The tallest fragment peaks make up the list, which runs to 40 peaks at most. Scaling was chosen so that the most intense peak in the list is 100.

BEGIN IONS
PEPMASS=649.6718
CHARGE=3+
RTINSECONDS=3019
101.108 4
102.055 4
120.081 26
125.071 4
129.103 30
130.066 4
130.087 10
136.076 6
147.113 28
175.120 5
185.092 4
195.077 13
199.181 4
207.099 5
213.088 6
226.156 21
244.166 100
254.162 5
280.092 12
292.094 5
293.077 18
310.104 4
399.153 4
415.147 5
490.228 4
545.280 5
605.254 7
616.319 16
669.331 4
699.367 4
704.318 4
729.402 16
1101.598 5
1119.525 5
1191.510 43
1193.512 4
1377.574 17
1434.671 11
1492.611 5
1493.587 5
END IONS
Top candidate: KEQIAEFADSVIANQQR (fairly high)
Elemental formula: C83H135N25O29 | Precursor mass error: +4.0 ppm | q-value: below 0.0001 | From protein: Alcohol dehydrogenase iron-type/glycerol dehydrogenase GldA domain-containing protein (HMPREF9195_01866, A0AA87NKV4) | Location: 332-348 | Neutral mass: 1945.994 Da
Assignments: y1 = 175.120 | y4 = 545.280 | y5 = 616.319 | y6 = 729.402 | b6 = 699.367 | b10 = 1119.525 | b3-17^2 = 185.092 | a1 = 101.108 | imm(E) = 102.055 | imm(F) = 120.081

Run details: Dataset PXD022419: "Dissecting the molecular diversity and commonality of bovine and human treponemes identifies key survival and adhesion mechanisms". Experimental condition: material: cell pellet. Digested with trypsin. MS/MS acquired on Q Exactive.